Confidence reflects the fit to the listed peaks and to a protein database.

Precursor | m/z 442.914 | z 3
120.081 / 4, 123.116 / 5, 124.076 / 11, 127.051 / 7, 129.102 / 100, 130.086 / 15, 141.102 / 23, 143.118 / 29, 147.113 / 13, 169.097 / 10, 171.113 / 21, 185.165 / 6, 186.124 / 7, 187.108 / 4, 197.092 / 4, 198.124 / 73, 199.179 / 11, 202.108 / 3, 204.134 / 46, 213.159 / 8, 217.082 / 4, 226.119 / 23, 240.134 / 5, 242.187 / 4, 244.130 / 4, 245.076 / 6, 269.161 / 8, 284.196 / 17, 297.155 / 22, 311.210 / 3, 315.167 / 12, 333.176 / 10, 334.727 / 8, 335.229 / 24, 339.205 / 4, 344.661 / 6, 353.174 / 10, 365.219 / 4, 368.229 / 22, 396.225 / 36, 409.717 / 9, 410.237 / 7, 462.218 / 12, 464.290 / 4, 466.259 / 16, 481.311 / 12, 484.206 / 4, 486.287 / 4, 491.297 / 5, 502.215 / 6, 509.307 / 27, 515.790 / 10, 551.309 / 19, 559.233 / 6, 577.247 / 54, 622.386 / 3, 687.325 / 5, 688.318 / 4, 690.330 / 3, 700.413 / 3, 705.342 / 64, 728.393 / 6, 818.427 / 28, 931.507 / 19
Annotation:
mz,ion
147.11,y1
204.13,y2
333.18,y3
462.22,y4
577.25,y5
705.34,y6
353.17,y6 2+
818.43,y7
409.72,y7 2+
931.51,y8
466.26,y8 2+
515.79,y9 2+
551.31,y10 2+
127.05,b2
226.12,b3
297.16,b4
396.23,b5
509.31,b6
622.39,b7
129.10,y1-H2O
130.09,y1-NH3
186.12,y2-H2O
187.11,y2-NH3
315.17,y3-H2O
559.23,y5-H2O
687.33,y6-H2O
688.32,y6-NH3
344.66,y6-NH3 2+
491.30,b6-H2O
198.12,a3
269.16,a4
368.23,a5
481.31,a6
141.10,int S[-18.0106]V-CO
143.12,int VA-CO
169.10,int S[-18.0106]V
171.11,int VA
185.17,int VL-CO
213.16,int VL
217.08,int DE-CO
240.13,int S[-18.0106]VA
242.19,int IK
244.13,int KD
245.08,int DE
284.20,int AVL
339.21,int S[-18.0106]VAV
502.22,int KDEE
Ranking:
1. GS[-18.0106]VAVLIKDEEGK (prob. 0.85)
Mods: dehydration on S2
Calculated mass: 1325.7191 Da
Matched intensity: 89%
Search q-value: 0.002
Source protein: cAMP-activated global transcriptional regulator CRP (crp, P0ACK0)
Position in protein: 46-58
Protein's organism: Escherichia coli
Neutral mass: 1325.720 Da
Residues the ladder does not order: G1-S2

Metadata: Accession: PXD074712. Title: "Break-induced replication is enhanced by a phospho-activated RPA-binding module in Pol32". The study's record names Escherichia coli and Saccharomyces cerevisiae. Sample conditions: material: recombinant Trx-Pol32 RBM (aa 248-264) fusion protein expressed in E. coli; treatment: in vitro kinase reaction with TAP-tagged Rim11. Peptides were generated by digestion with trypsin. Fragment spectra were generated by HCD and measured on Orbitrap Exploris 480.